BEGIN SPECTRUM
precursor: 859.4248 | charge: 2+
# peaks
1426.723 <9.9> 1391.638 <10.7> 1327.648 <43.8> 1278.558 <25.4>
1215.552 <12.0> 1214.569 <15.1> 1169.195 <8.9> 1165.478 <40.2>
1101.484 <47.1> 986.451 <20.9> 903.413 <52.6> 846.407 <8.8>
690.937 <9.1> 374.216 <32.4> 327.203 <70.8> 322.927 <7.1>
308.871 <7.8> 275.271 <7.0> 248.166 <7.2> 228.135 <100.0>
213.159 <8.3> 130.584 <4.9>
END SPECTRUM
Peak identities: 228.135 (b2), 327.203 (b3), 903.413 (y8), 1101.484 (y10-64), 1327.648 (y12-64), 1165.478 (y10), 374.216 (y3), 1278.558 (y11), 986.451 (y9-64), 1214.569 (y11-64), 1391.638 (y12), 1426.723 (y13-64), 846.407 (y7), 213.159 (internal-VL)
Rank 1: VQVLIDM[Oxidation]GIDEDQAR (45%); VQVLLDM[Oxidation]GVEEDQAR (40%)

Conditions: The study's record names Spodoptera frugiperda and Trichoplusia ni. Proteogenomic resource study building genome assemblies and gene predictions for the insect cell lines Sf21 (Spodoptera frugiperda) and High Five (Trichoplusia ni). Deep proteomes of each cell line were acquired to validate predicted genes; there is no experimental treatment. The peptides come from proteins digested with trypsin. Fragment m/z values are singly charged equivalents where a charge could be assigned, and as recorded otherwise.